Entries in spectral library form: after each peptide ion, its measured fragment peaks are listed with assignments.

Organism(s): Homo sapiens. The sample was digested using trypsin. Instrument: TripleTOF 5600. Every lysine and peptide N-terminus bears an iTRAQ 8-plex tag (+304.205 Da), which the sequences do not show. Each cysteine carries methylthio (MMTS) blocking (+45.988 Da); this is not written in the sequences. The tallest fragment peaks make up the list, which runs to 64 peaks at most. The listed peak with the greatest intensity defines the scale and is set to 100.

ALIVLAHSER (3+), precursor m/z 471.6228
- [1411.807, 4]
- [811.438, 20] <y7>
- [712.374, 29] <y6>
- [701.475, 12] <b4>
- [602.413, 40] <b3>
- [601.406, 3]
- [599.289, 31] <y5>
- [582.255, 3] <y5-NH3>
- [574.421, 5] <a3>
- [539.316, 2]
- [528.265, 4]
- [528.248, 18] <y4>
- [511.219, 2] <y4-NH3>
- [510.254, 3]
- [489.324, 74] <b2>
- [488.332, 6]
- [468.207, 2]
- [461.334, 12] <a2>
- [451.310, 6]
- [450.210, 3]
- [440.289, 3]
- [434.250, 4]
- [418.298, 7]
- [417.291, 3]
- [392.186, 4]
- [391.194, 20] <y3>
- [376.244, 100] <b1>
- [375.240, 5]
- [374.163, 3] <y3-NH3>
- [373.189, 3] <y3-H2O>
- [348.256, 5] <a1>
- [323.218, 3]
- [322.185, 5] <internal LAH>
- [305.213, 12] <intact tag>
- [304.219, 6]
- [304.165, 5] <y2>
- [298.159, 3]
- [225.098, 7] <internal HS>
- [219.190, 5]
- [217.091, 3]
- [213.161, 5]
- [209.102, 16] <internal AH>
- [203.182, 5]
- [201.183, 12]
- [185.163, 3]
- [181.111, 3]
- [179.096, 3]
- [175.119, 16] <y1>
- [166.065, 3]
- [163.107, 4]
- [162.093, 3]
- [161.111, 5]
- [158.090, 5] <y1-NH3>
- [157.099, 3]
- [153.110, 6]
- [149.120, 3]
- [147.109, 8]
- [145.105, 9]
- [143.102, 11]
- [141.099, 6]
- [139.087, 3]
- [136.088, 3]
- [130.095, 3]
- [110.072, 26] <Imm-H>
P(correct): 99%